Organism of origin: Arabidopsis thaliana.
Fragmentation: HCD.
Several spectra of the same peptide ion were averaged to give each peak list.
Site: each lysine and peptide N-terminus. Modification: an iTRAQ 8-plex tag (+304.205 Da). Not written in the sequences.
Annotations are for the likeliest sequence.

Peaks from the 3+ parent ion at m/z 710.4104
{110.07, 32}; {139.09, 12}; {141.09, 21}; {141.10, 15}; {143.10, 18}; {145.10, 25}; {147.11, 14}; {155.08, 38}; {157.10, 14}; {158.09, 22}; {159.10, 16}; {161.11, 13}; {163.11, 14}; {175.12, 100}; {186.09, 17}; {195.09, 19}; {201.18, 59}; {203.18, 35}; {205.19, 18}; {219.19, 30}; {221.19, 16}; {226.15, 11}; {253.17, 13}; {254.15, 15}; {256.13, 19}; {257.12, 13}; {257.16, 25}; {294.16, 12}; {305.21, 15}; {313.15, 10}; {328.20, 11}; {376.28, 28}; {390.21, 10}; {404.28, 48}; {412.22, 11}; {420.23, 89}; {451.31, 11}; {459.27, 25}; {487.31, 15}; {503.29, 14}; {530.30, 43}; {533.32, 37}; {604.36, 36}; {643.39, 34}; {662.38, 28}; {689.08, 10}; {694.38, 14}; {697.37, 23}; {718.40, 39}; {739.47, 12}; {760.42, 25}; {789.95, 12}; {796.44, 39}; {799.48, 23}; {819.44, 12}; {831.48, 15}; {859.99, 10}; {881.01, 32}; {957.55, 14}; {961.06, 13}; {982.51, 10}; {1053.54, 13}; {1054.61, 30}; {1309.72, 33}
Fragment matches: {"y1+ +R": 175.12, "y5+": 459.27, "y6+ +A": 530.30, "y7+ +I": 643.39, "y9+ +GV": 799.48, "y11+ +GT": 957.55, "y12+ +P": 1054.61, "y15+ +PAS": 1309.72, "b1+ +V": 404.28, "b11++": 694.38, "y1-NH3+": 158.09, "y2-NH3+": 257.16, "y3-NH3+": 328.20, "b2-CH4SO+": 487.31, "a1+": 376.28, "p-CH4SO+++": 689.08, "int(AGG)": 186.09, "int(PAS)": 256.13, "int(AGGA)": 257.12, "int(ASPG)": 313.15, "int(PGTGV)": 412.22, "intact tag": 305.21}
Sequence: VM[Oxidation]LRPASPGTGVIAGGAVR (near certain)
Mods: oxidation on M2 | Elemental formula: C85[13C]7H161N28[15N]O26S | Bond coverage: 10 of 18 | Protein: Small ribosomal subunit protein uS5c (rps5, P93014) | Position in protein: 231-249